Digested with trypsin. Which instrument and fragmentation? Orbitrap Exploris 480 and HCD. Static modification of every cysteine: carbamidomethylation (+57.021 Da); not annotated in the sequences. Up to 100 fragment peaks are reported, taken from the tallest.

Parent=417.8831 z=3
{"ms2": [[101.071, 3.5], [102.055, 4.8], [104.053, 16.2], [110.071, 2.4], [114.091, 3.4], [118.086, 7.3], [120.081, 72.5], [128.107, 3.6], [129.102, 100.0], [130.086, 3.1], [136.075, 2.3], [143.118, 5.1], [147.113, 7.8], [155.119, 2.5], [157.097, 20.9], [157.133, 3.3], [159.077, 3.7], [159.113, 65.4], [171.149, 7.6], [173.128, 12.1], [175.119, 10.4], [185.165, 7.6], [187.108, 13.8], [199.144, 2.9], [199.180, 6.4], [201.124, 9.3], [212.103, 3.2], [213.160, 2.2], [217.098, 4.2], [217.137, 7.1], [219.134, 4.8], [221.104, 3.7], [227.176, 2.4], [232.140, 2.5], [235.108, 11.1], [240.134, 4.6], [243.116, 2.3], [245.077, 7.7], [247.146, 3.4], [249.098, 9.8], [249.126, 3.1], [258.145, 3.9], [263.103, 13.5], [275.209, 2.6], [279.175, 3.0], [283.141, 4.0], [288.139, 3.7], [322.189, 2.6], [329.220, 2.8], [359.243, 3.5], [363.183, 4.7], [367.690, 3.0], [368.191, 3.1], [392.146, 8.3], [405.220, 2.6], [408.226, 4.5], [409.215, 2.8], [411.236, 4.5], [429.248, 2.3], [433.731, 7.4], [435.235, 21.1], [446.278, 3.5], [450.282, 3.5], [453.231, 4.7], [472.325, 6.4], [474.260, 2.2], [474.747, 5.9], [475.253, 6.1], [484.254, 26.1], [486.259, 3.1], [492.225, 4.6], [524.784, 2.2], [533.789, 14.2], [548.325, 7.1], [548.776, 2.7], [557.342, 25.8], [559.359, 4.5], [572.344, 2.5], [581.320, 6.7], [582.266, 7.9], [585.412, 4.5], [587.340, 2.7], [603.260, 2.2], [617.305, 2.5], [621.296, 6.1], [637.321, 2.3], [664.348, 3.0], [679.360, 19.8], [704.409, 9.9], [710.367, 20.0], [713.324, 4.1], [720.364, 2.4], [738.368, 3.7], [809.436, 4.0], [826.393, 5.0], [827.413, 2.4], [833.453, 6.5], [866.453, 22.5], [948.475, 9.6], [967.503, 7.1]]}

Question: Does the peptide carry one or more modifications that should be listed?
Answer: None to report.

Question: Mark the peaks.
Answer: {"imm. E": 102.06, "imm. F": 120.08, "a2": 129.10, "y1-NH3": 130.09, "y1": 147.11, "b2": 157.10, "y2": 275.21, "y5++": 279.18, "internal-PNA": 283.14, "y3-NH3": 329.22, "internal-FDE": 392.15, "y7-H2O++": 408.23, "internal-PNAK": 411.24, "y8++": 474.75, "y8++ iso1": 475.25, "y5": 557.34, "y6": 704.41, "y7": 833.45, "y8": 948.48}

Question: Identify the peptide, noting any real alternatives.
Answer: GVFDEFPNAKK
Confidence in the match: 0.99
Apparently also in the isolation window: SVVTGVEMFRK (3+), giving b2 187.11, y3 450.28, y4 581.32, y5 710.37, y6 809.44, y7 866.45, y8 967.50